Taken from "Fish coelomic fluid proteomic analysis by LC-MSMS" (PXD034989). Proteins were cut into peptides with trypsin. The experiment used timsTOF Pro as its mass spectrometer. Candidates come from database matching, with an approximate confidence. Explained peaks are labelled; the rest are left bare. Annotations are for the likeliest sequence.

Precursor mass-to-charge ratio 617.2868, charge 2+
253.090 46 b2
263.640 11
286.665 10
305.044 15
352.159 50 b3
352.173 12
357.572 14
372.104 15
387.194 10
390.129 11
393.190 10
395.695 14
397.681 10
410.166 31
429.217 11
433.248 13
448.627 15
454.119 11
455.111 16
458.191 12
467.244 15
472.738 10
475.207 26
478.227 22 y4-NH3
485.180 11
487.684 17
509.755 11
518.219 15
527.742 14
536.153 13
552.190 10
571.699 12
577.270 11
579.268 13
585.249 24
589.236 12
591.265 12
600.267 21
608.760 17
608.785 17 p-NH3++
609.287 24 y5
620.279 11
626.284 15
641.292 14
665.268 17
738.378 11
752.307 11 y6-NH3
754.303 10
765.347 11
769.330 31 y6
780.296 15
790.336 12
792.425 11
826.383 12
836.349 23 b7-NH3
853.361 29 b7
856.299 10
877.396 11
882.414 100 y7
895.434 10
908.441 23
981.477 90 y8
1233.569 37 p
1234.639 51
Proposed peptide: DHVLC(+57.02)NNYAK
Confidence in the match: confident, 99%
Could also be: none in contention
Modified residues: carbamidomethylation on C5; Chemical formula: C52H80N16O17S; Calculated mass: 1232.5608 Da; Share of listed intensity explained: 39%; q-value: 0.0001; Precursor neutral mass: 1232.559 Da; Residues the ladder does not order: D1-H2, Y8-K10